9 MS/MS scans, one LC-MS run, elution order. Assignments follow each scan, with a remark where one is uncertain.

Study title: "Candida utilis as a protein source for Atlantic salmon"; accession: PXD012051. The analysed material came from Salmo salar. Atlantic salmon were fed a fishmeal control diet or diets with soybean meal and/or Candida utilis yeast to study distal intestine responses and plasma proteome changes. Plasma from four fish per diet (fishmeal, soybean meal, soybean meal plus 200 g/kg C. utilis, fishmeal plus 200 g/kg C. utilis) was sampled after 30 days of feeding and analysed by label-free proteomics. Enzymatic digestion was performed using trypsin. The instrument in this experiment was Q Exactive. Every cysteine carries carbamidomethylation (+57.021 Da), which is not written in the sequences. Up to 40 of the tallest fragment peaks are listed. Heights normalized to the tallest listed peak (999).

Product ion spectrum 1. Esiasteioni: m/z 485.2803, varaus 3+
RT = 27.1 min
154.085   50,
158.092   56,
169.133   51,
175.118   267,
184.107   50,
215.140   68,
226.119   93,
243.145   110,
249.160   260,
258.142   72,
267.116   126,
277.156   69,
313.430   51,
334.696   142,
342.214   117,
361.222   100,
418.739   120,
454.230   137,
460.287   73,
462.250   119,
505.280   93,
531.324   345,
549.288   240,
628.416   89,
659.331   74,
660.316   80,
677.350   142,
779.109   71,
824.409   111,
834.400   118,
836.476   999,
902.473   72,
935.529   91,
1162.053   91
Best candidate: LQRKYFSAALTR (confidence 75%)
Observed mass: 1452.819 Da
Interpreted peaks: y1-NH3 (158.09); y1 (175.12); int. LT (215.14); b6++ (418.74); y4 (460.29); y5 (531.32); b6 (836.48)

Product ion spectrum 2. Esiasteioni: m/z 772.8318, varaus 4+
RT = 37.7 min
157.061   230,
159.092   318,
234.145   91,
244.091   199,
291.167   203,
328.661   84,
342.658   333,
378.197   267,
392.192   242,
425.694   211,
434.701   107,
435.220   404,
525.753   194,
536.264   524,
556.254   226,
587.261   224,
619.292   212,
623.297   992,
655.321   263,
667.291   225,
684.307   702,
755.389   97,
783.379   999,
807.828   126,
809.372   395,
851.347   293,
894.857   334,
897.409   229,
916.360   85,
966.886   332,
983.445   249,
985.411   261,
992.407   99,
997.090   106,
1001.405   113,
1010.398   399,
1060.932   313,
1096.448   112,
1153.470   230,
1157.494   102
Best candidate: none found
Observed mass: 3087.298 Da

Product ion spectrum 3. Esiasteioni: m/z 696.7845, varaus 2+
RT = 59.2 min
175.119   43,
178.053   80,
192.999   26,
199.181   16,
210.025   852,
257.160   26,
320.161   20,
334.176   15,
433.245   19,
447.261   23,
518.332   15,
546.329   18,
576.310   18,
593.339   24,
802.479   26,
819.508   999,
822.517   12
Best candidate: unassigned
Observed mass: 1391.554 Da

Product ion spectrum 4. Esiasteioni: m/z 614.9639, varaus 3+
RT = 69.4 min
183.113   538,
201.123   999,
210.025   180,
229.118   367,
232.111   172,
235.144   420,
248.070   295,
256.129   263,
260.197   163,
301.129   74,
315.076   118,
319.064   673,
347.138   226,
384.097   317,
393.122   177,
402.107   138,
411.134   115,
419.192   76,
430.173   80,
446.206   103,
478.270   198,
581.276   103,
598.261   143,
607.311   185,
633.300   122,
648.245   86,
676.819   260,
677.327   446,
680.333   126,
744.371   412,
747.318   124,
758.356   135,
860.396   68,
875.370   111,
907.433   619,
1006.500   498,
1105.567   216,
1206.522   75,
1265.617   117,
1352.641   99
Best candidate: no confident match
Observed mass: 1841.870 Da

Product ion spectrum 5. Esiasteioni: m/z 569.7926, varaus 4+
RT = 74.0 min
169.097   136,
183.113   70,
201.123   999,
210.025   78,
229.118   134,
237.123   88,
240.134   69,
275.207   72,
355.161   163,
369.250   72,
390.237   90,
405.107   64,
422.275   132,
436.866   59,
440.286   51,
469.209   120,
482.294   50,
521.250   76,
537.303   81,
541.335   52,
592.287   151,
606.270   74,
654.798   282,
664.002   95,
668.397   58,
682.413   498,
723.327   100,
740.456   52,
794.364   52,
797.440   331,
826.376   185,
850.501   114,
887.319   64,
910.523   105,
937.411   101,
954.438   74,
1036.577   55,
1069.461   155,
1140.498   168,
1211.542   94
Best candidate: unassigned
Observed mass: 2275.141 Da

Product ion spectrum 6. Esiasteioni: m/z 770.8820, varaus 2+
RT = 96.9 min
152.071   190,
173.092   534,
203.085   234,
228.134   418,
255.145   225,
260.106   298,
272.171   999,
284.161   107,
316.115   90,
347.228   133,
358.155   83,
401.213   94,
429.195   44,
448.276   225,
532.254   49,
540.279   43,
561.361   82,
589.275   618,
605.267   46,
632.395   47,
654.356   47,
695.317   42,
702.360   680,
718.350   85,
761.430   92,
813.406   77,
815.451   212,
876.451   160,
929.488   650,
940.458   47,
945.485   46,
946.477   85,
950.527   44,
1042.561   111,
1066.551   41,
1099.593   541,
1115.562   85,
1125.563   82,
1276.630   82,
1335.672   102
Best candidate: unidentified
Observed mass: 1539.749 Da

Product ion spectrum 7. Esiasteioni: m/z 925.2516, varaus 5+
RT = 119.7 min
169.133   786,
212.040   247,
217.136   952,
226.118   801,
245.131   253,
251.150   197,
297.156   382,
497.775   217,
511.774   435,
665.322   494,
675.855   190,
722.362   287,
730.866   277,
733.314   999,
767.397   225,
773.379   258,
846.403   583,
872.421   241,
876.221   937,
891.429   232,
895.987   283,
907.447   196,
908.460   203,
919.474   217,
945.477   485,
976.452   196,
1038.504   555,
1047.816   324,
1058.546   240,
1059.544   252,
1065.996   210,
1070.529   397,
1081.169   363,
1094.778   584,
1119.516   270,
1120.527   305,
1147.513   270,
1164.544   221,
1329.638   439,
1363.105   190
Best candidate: no confident match
Observed mass: 4621.222 Da

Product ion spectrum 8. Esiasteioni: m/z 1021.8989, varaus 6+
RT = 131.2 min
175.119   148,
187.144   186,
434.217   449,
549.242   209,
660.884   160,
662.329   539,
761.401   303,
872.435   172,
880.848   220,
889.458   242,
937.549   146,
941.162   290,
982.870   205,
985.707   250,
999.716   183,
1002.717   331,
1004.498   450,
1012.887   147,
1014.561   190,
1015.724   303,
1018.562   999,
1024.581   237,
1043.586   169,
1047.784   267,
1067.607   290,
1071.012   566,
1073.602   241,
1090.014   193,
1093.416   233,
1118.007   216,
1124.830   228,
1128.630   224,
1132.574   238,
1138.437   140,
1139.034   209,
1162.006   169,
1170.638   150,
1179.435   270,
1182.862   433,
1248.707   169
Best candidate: unknown
Observed mass: 6125.350 Da

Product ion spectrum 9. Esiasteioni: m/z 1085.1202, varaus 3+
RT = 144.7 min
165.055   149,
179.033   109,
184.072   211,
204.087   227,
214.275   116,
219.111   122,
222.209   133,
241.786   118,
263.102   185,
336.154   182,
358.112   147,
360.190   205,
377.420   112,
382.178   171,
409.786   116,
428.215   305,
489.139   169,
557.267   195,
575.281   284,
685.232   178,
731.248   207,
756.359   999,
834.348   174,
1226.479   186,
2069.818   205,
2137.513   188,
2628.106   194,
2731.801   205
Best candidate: unidentified
Observed mass: 3252.339 Da